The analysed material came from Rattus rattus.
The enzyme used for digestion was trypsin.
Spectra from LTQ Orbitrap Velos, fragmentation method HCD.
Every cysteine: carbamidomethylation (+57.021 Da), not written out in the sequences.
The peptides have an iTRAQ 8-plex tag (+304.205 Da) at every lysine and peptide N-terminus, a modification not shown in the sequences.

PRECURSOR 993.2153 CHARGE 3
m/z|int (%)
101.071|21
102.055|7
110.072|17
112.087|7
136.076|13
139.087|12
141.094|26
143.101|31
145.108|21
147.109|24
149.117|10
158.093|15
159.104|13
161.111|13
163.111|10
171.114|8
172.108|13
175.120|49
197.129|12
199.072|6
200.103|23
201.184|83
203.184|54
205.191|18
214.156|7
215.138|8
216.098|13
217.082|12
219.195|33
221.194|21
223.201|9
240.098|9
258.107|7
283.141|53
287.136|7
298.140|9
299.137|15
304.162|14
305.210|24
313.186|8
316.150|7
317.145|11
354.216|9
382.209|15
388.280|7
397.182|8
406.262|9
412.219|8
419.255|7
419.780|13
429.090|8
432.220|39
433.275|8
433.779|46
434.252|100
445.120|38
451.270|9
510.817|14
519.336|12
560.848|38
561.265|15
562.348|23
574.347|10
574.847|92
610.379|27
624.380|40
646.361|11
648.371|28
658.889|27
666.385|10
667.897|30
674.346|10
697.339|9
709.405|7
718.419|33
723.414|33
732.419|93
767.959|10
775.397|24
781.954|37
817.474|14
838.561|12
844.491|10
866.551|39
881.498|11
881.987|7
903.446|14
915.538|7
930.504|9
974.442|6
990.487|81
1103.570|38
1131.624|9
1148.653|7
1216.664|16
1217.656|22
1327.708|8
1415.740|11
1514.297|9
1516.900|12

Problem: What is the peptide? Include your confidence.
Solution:
* EKPGQVSEVAQLISQTLEQER, confident

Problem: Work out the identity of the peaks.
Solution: y1 = 175.120, y2 = 304.162, y3 = 432.220, y4 = 561.265, y5 = 674.346, y6 = 775.397, y7 = 903.446, y8 = 990.487, y9 = 1103.570, y10 = 1216.664, y12 = 1415.740, b1 = 434.252, b2 = 866.551, b2^2+ = 433.779, b4^2+ = 510.817, b5^2+ = 574.847, b6^2+ = 624.380, b7^2+ = 667.897, b8^2+ = 732.419, b9^2+ = 781.954, b10^2+ = 817.474, b11^2+ = 881.498, y1-NH3 = 158.093, y2-NH3 = 287.136, y11-NH3 = 1327.708, b7-H2O^2+ = 658.889, b8-H2O^2+ = 723.414, a1 = 406.262, a2 = 838.561, int(VA) = 171.114, int(AQ-CO) = 172.108, int(TL-H2O) = 197.129, int(SE-H2O) = 199.072, int(AQ) = 200.103, int(TL) = 215.138, int(SQ) = 216.098, int(SE) = 217.082, int(EQ-H2O) = 240.098, int(EQ) = 258.107, int(PGQ) = 283.141, int(VSE-H2O) = 298.140, int(SQT-H2O) = 299.137, int(AQL) = 313.186, int(VSE) = 316.150, int(SQT) = 317.145, int(PGQV) = 382.209, Q immonium = 101.071, E immonium = 102.055, R-NH3 immonium = 112.087, intact tag = 305.210, b11^2+ 13C = 881.987, y10 13C = 1217.656

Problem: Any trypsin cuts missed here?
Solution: The peptide contains none.

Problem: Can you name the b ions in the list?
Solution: b1, b2, b4, b5, b6, b7, b8, b9, b10 and b11.

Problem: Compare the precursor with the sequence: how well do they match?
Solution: Theoretical m/z 993.2187; mass error -3.4 ppm.

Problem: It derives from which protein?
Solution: Neurabin-1 (Ppp1r9a, O35867, Rattus norvegicus), residues 592 to 612.